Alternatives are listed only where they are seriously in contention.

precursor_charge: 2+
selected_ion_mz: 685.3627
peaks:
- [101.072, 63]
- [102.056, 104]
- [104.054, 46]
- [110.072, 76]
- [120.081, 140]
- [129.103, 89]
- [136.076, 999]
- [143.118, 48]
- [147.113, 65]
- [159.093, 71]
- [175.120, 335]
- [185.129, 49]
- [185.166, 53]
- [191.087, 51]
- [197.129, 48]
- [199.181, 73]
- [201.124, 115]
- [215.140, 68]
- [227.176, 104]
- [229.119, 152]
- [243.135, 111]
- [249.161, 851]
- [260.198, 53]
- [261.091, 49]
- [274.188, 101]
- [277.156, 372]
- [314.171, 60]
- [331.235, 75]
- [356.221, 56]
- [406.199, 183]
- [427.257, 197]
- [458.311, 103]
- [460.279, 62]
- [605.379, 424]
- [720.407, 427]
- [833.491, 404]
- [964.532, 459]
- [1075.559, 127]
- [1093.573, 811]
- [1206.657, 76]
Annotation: [(175.12, "y1 +R"), (274.19, "y2 +V"), (458.31, "y4 +AL"), (605.38, "y5 +F"), (720.41, "y6 +D"), (833.49, "y7 +L"), (964.53, "y8 +M"), (1093.57, "y9 +E"), (1206.66, "y10 +L"), (277.16, "b2 +YL"), (406.20, "b3 +E"), (1075.56, "y9-H2O"), (249.16, "a2"), (185.13, "AL internal"), (201.12, "LD-CO internal"), (215.14, "LE-CO internal"), (229.12, "LD internal"), (243.14, "LE internal"), (261.09, "EM internal"), (102.06, "E immonium"), (104.05, "M immonium"), (120.08, "F immonium"), (136.08, "Y immonium")]
Likeliest peptide: YLEMLDFALVR, probability 99%
Molecular formula: C64H100N14O17S
Calculated mass: 1368.7112 Da
Error: -0.2 ppm
Share of listed intensity explained: 84%
Bond coverage: 9 of 10
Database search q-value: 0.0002
Precursor neutral mass: 1368.711 Da

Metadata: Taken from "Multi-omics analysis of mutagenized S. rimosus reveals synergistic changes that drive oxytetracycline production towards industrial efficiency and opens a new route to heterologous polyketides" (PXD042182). The sample was taken from Streptomyces rimosus subsp. rimosus. The sample: material: cells. Proteolysis: trypsin. Acquired on Q Exactive HF. The peak lists were processed by MaxQuant, which moves fragments of known charge to their 1+ m/z.